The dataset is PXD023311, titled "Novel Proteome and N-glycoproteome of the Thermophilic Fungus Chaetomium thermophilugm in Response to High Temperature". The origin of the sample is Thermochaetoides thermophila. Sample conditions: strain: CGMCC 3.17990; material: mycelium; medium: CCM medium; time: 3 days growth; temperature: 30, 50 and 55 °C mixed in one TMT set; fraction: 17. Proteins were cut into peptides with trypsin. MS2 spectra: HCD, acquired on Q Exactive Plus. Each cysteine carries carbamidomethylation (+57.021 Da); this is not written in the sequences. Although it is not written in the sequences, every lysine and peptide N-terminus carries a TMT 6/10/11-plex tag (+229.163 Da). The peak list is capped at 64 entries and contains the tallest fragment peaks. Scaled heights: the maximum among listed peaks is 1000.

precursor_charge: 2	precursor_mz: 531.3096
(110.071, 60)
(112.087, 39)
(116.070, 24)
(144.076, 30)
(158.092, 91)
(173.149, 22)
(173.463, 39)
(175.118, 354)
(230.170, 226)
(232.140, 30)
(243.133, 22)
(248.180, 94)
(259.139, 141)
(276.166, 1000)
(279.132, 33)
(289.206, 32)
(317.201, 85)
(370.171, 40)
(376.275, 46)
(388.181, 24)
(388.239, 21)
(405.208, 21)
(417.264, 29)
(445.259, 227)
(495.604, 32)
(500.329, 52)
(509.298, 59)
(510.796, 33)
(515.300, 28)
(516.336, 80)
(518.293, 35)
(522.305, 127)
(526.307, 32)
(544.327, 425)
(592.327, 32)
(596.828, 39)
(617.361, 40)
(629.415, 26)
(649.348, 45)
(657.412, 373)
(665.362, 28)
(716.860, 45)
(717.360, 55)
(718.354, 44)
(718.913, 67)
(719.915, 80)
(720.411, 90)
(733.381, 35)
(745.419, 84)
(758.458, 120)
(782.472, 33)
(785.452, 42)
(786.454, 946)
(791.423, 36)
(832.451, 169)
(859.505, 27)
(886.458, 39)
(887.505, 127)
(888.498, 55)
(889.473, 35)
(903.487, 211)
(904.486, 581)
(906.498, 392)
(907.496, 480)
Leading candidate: SQVLETR
Probability correct: 0.99
Mods: only the fixed ones
Backbone bonds with an ion: 6 of 6
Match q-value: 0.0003
Protein match: Nucleoporin POM152 (POM152, G0SB44)
Protein's organism: Chaetomium thermophilum
Neutral mass: 1060.605 Da
What each peak is:
imm R-NH3	112.087
y1-NH3	158.092
y1	175.118
whole tag	230.170
internal LE	243.133
y2-NH3	259.139
y2	276.166
a1	289.206
b1	317.201
y3-NH3	388.181
y3	405.208
a2	417.264
b2	445.259
a3	516.336
y4	518.293
precursor-H2O^2	522.305
b3	544.327
y5	617.361
a4	629.415
b4	657.412
y6	745.419
a5	758.458
b5	786.454
a6	859.505
b6	887.505